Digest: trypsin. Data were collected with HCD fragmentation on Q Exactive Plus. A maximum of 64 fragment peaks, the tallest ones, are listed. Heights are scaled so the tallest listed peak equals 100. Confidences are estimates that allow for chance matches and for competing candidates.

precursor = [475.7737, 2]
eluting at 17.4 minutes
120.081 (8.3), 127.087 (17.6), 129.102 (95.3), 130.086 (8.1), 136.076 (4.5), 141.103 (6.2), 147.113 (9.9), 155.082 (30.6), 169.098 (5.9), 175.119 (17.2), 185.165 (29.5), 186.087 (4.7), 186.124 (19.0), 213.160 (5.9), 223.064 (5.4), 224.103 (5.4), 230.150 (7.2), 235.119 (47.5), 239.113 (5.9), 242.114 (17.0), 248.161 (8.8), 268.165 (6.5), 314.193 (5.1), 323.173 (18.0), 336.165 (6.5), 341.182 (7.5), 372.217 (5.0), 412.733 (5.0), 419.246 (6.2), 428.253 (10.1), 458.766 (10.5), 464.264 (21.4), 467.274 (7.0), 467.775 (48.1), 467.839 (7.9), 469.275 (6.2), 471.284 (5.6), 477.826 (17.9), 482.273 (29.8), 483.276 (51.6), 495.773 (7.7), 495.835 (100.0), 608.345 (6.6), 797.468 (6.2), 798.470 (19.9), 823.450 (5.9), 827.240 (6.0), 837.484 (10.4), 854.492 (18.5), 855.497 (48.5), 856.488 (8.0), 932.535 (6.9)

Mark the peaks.
147.113 y1 +K; 248.161 y2 +T; 482.273 y4 +PH; 155.082 b2 +PG; 242.114 b3 +S; 341.182 b4 +V; 469.275 b5 +K; 129.102 y1-18; 130.086 y1-17; 230.150 y2-18; 464.264 y4-18; 224.103 b3-18; 323.173 b4-18; 127.087 a2; 336.165 PHT internal

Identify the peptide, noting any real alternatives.
PGSVKPHTK (prob. 99%)

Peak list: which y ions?
y1, y2 and y4.